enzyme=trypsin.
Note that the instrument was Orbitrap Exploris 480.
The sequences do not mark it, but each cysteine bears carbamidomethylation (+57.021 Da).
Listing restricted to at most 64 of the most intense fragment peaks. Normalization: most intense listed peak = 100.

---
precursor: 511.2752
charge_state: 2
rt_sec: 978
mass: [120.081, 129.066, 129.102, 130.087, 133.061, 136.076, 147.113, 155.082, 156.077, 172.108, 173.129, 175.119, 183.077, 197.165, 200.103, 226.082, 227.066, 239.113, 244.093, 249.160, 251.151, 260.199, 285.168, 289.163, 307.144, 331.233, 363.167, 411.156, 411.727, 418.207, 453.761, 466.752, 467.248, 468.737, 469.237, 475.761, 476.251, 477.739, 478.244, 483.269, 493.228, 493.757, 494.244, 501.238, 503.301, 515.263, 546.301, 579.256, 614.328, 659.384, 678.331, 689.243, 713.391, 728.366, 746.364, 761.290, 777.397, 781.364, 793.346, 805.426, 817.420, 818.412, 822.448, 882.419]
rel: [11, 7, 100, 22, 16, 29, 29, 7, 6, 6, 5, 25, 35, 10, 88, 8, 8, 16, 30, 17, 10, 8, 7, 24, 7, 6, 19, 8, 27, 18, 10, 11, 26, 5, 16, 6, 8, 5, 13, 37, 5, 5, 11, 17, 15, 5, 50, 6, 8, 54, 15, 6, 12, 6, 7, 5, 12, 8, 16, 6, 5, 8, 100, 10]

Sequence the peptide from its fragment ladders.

Precursor at m/z 511.2752 and 2+, hence neutral mass 1020.536 Da.

Reading from the C-terminal end, the y series starts at water plus a proton (19.018):
y1 175.119: +156.101 = R
y2 289.163: +114.044 = N
y3 418.207: +129.044 = E
y4 546.301: +128.094 = K
y5 659.384: +113.083 = L/I
y6 822.448: +163.064 = Y
Difference between MH+ and the last y ion: 199.10 = maybe A + Q; order not shown

Reading from the N-terminal end, the b series starts at a proton (1.007):
b2 200.103: +199.096 = maybe A + Q; order not shown
b3 363.167: +163.064 = Y
b4 476.251: +113.084 = L/I

These singly charged ions give only part of the sequence: (199.096 Da)YLKENR. Read L as L or I.

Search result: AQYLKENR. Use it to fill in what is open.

199.096 = AQ (calculated 199.096)
Calculated mass 1020.535 Da; observed 1020.536 Da.

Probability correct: 99%
Peak labels: Imm-Y 136.076, a2 172.108, y1 175.119, b2-NH3 183.077, b2 200.103, internal EN-H2O 226.082, internal EN 244.093, y2 289.163, b3 363.167, y6++ 411.727, y3 418.207, y7-H2O++ 466.752, y7-NH3++ 467.248, y7++ 475.761, b4 476.251, y4 546.301, y5 659.384, y6-NH3 805.426, y6 822.448